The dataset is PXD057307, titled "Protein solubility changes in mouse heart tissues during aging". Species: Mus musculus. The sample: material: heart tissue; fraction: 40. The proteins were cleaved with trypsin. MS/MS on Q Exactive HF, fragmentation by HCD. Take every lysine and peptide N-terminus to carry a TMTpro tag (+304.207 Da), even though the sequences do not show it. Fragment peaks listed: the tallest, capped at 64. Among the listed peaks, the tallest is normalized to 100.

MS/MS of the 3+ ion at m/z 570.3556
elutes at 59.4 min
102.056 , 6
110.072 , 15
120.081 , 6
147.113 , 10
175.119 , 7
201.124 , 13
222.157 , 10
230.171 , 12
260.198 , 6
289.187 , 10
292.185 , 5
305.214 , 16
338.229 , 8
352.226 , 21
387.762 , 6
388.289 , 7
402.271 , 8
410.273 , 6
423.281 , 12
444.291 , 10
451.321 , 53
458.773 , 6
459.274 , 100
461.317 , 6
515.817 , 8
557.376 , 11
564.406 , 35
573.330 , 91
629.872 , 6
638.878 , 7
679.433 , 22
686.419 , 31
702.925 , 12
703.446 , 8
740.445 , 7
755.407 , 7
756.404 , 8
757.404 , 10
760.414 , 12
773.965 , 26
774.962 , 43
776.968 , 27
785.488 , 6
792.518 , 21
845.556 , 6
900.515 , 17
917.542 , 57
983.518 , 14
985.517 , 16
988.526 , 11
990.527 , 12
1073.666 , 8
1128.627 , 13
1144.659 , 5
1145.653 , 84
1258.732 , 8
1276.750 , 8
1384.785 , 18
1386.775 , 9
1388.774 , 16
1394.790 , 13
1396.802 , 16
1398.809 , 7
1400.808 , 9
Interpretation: RLEVDIDIK
P(correct): 99%
Alternative assignments: none found
Molecular formula: C64[13C]14H135N15[15N]4O22
Precursor error: +4.1 ppm
Intensity explained: 57%
Protein: Fibrinogen alpha chain (Fga, E9PV24)
Location: 169-177
Taxon: Mus musculus
Residues whose order the peaks leave open: L2-E3, V4-D5
Assignments: 102.056: immonium E, 305.214: whole tag, 352.226: b3++, 387.762: y4-H2O++, 451.321: y1, 459.274: b5++, 461.317: b1, 515.817: b6++, 557.376: b2-NH3, 564.406: y2, 573.330: b7++, 629.872: b8++, 679.433: y3, 686.419: b3-NH3, 703.446: b3, 785.488: b4-NH3, 792.518: y4, 900.515: b5-NH3, 917.542: b5, 1128.627: b7-NH3, 1145.653: b7, 1258.732: b8